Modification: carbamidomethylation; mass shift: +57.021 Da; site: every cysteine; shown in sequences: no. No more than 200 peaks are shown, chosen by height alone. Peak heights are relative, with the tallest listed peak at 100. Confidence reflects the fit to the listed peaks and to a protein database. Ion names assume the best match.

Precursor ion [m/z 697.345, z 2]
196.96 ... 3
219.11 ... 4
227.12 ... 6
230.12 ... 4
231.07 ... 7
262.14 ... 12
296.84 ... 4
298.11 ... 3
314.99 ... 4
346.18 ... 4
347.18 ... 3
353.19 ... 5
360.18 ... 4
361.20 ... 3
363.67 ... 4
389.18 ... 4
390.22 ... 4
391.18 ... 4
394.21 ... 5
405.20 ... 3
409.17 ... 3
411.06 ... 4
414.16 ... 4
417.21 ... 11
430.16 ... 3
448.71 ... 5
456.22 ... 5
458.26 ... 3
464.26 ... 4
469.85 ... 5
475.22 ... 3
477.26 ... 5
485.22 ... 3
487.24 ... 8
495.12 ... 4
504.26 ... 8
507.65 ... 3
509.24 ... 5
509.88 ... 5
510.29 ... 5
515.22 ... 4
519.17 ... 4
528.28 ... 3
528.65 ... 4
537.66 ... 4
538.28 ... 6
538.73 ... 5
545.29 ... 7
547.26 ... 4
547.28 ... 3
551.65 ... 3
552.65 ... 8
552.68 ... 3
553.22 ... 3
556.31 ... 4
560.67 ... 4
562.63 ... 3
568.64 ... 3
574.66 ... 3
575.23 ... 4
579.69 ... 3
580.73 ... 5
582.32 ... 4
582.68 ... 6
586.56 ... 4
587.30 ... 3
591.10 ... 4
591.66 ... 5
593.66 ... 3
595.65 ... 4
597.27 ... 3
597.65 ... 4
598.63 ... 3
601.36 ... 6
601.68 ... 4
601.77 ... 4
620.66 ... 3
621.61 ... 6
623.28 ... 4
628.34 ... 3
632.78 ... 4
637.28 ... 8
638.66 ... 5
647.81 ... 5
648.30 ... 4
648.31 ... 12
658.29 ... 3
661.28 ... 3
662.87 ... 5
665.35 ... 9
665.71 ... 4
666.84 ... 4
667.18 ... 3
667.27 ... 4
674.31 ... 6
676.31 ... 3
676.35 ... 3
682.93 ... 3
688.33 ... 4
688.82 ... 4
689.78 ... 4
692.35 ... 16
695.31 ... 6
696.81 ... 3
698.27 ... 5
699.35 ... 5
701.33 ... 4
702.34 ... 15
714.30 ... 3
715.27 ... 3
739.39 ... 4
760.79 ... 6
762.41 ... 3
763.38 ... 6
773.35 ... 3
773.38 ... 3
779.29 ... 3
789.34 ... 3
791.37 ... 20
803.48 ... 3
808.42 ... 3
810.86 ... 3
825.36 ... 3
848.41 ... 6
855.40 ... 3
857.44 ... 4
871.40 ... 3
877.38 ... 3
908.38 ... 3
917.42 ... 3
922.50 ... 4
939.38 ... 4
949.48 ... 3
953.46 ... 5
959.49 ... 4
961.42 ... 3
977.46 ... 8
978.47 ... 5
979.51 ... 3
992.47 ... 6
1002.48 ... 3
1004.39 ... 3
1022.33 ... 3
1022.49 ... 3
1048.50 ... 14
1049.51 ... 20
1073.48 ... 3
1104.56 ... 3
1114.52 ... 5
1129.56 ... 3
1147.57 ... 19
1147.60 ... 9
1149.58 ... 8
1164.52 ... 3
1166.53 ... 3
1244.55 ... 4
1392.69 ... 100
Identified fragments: y2 +DK = 262.14, y3 +E = 391.18, y4 +L = 504.26, y7 +ASE = 791.37, y9 +SV = 977.46, y10 +A = 1048.50, y11 +V = 1147.57, b3 +M[Oxidation]VV = 346.18, b4 +A = 417.21, y4-NH3 = 487.24, y6-H2O = 702.34, y7-H2O = 773.35, y11-H2O = 1129.56, b11-H2O = 1114.52, a2 = 219.11, prec-CH4SO 2+ = 665.35, prec-H2O 2+ = 688.33, prec-NH3 2+ = 688.82, y9 M+1 = 978.47
Putative peptide: M[Oxidation]VVASVASELEDK - 0.99
Modifications: oxidation on M1 | Share of listed intensity explained: 19% | Measured neutral mass: 1392.675 Da | Residues whose order the peaks leave open: M1-V2, S5-V6, A7-E9, D12-K13

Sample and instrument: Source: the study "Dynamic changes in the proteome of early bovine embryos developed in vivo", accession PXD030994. The origin of the sample is Bos taurus. The sample: strain: Holstein (donor dams); material: pooled embryos; setting: developed in vivo; time: blastocyst. Digestion protease: trypsin. Instrument = timsTOF Pro.